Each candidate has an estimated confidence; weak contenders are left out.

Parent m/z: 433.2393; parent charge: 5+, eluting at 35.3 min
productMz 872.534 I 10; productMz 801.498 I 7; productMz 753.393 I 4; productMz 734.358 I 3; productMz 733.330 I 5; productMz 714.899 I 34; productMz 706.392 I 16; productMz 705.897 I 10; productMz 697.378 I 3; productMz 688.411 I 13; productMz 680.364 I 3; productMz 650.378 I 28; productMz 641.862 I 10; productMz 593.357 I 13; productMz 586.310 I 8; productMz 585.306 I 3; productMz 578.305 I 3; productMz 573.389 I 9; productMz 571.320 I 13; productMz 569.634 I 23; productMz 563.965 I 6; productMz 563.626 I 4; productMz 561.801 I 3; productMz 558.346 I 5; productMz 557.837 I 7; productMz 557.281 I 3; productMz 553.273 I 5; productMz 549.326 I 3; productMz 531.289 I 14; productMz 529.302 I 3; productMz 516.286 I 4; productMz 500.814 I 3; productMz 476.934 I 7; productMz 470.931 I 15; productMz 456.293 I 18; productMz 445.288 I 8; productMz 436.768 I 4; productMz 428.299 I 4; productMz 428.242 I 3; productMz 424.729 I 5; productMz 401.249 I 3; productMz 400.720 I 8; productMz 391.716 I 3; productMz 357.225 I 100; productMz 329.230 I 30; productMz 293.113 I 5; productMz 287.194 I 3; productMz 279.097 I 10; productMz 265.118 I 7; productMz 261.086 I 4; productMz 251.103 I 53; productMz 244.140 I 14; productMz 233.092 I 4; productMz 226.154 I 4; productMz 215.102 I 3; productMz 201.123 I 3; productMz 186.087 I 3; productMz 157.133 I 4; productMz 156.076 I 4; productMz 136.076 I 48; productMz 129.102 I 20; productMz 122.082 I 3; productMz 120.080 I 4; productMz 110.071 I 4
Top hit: RSLVDYENANKALDKARAK
Confidence: almost certain, 99%
Modifications: none
Elemental formula: C92H156N30O30
Monoisotopic mass: 2161.1604 Da
Cleavages seen: 14 of 18
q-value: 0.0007
Taxon: Homo sapiens
Observed mass: 2161.160 Da
Residues whose order the peaks leave open: R1-S2, A16-K19
Labelled peaks:
productMz 872.534 I 10 id y(8); productMz 801.498 I 7 id y(7); productMz 753.393 I 4 id n/a; productMz 734.358 I 3 id n/a; productMz 733.330 I 5 id n/a; productMz 714.899 I 34 id y(13)^2+; productMz 706.392 I 16 id y(13)-17^2+; productMz 705.897 I 10 id y(13)-18^2+; productMz 697.378 I 3 id n/a; productMz 688.411 I 13 id y(6); productMz 680.364 I 3 id n/a; productMz 650.378 I 28 id y(12)^2+; productMz 641.862 I 10 id y(12)-17^2+; productMz 593.357 I 13 id y(11)^2+; productMz 586.310 I 8 id n/a; productMz 585.306 I 3 id n/a; productMz 578.305 I 3 id n/a; productMz 573.389 I 9 id y(5); productMz 571.320 I 13 id b(5); productMz 569.634 I 23 id y(15)^3+; productMz 563.965 I 6 id n/a; productMz 563.626 I 4 id n/a; productMz 561.801 I 3 id n/a; productMz 558.346 I 5 id n/a; productMz 557.837 I 7 id y(10)^2+; productMz 557.281 I 3 id n/a; productMz 553.273 I 5 id n/a; productMz 549.326 I 3 id y(10)-17^2+; productMz 531.289 I 14 id y(14)^3+; productMz 529.302 I 3 id n/a; productMz 516.286 I 4 id n/a; productMz 500.814 I 3 id y(9)^2+; productMz 476.934 I 7 id y(13)^3+; productMz 470.931 I 15 id n/a; productMz 456.293 I 18 id b(4); productMz 445.288 I 8 id y(4); productMz 436.768 I 4 id y(8)^2+; productMz 428.299 I 4 id a(4); productMz 428.242 I 3 id n/a; productMz 424.729 I 5 id n/a; productMz 401.249 I 3 id y(7)^2+; productMz 400.720 I 8 id n/a; productMz 391.716 I 3 id n/a; productMz 357.225 I 100 id b(3); productMz 329.230 I 30 id a(3); productMz 293.113 I 5 id int(YE); productMz 287.194 I 3 id y(5)^2+; productMz 279.097 I 10 id int(DY); productMz 265.118 I 7 id int(YE-28); productMz 261.086 I 4 id n/a; productMz 251.103 I 53 id int(DY-28); productMz 244.140 I 14 id b(2); productMz 233.092 I 4 id n/a; productMz 226.154 I 4 id n/a; productMz 215.102 I 3 id int(VD); productMz 201.123 I 3 id y(2)-17; productMz 186.087 I 3 id int(NA); productMz 157.133 I 4 id n/a; productMz 156.076 I 4 id n/a; productMz 136.076 I 48 id imm. Y; productMz 129.102 I 20 id y(1)-18; productMz 122.082 I 3 id n/a; productMz 120.080 I 4 id n/a; productMz 110.071 I 4 id n/a

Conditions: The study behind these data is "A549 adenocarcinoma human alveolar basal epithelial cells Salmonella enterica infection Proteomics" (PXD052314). The study's record names Escherichia coli and Homo sapiens. The peptides were analyzed without enzymatic digestion. Fragmentation by HCD; spectra measured on Orbitrap Exploris 480.